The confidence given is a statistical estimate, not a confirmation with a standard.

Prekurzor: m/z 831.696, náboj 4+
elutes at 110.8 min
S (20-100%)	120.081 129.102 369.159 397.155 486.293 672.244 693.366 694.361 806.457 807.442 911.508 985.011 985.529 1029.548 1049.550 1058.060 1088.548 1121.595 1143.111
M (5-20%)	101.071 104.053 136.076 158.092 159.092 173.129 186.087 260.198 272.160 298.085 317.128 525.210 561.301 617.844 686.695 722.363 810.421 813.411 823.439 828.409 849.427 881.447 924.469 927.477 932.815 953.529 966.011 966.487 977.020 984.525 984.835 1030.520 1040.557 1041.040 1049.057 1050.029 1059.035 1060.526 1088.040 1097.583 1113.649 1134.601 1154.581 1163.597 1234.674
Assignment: LGKNGVEEVLGLGPLSDFEQQGLESLKPELK
P(correct): 0.90
PTMs: none
Chemical formula: C148H243N37O49
Bond coverage: 9 of 30
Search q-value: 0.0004
Explained peaks:
mz,ion
101.071,immonium Q
120.081,immonium F
129.102,y1-H2O
260.198,y2
486.293,y4
686.695,y18³⁺
823.439,y14²⁺
924.469,y16²⁺
1029.548,y18²⁺
1049.057,y19-H2O²⁺
1049.550,y19-NH3²⁺
1058.060,y19²⁺
1113.649,y10
1134.601,b22²⁺
1143.111,y21²⁺

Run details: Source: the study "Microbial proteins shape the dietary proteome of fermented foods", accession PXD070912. Conditions of this sample: material: tempeh; extract: SDS lysate, S-Trap tryptic peptides. The proteins had been digested by trypsin. MS2 spectra: HCD, acquired on Orbitrap Exploris 480.